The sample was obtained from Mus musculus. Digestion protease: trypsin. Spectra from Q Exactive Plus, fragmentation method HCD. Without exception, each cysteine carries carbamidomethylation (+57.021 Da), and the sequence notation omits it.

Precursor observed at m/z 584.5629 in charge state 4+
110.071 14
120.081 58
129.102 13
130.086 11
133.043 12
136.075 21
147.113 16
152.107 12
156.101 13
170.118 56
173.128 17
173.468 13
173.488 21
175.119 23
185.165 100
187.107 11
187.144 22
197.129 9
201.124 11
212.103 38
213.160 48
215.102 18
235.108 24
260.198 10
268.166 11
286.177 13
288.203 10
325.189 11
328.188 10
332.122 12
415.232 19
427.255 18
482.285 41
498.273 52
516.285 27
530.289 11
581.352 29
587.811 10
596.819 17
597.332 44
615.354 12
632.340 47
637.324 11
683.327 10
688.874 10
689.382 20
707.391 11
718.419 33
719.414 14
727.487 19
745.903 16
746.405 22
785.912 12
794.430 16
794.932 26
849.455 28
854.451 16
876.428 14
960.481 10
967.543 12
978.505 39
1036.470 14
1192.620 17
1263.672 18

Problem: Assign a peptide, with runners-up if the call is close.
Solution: VIVDFSSPNIAK[hydroxyisobutyryl]EMHVGHLR
ID confidence: highly likely

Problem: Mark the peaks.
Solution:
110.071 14 imm H
120.081 58 imm F
129.102 13 ?
130.086 11 ?
133.043 12 ?
136.075 21 ?
147.113 16 ?
152.107 12 ?
156.101 13 ?
170.118 56 ?
173.128 17 ?
173.468 13 ?
173.488 21 ?
175.119 23 y1
185.165 100 a2
187.107 11 internal VD-CO
187.144 22 ?
197.129 9 ?
201.124 11 ?
212.103 38 internal PN
213.160 48 b2
215.102 18 internal VD
235.108 24 internal FS
260.198 10 ?
268.166 11 ?
286.177 13 internal AK[hydroxyisobutyryl]
288.203 10 y2
325.189 11 internal PNI
328.188 10 internal IVD
332.122 12 ?
415.232 19 ?
427.255 18 b4
482.285 41 y4
498.273 52 ?
516.285 27 ?
530.289 11 ?
581.352 29 y5
587.811 10 y9-H2O^2
596.819 17 y9^2
597.332 44 ?
615.354 12 ?
632.340 47 y10^2
637.324 11 ?
683.327 10 ?
688.874 10 y11^2
689.382 20 ?
707.391 11 ?
718.419 33 y6
719.414 14 ?
727.487 19 ?
745.903 16 y12^2
746.405 22 y12^2 isotope
785.912 12 y13-NH3^2
794.430 16 y13^2
794.932 26 y13^2 isotope
849.455 28 y7
854.451 16 ?
876.428 14 ?
960.481 10 y8-H2O
967.543 12 ?
978.505 39 y8
1036.470 14 ?
1192.620 17 y9
1263.672 18 y10

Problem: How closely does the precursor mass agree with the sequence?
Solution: The computed m/z is 584.5611; the error is therefore +3.0 ppm.

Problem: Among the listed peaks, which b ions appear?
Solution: b2 and b4.

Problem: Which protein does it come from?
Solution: Arginine--tRNA ligase, cytoplasmic (Rars1, Q9D0I9), residues 194 to 213.

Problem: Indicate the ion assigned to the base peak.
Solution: The peak at m/z 185.165 is the ion a2, which here means the first 2 residues (VI), charge 1+, minus CO.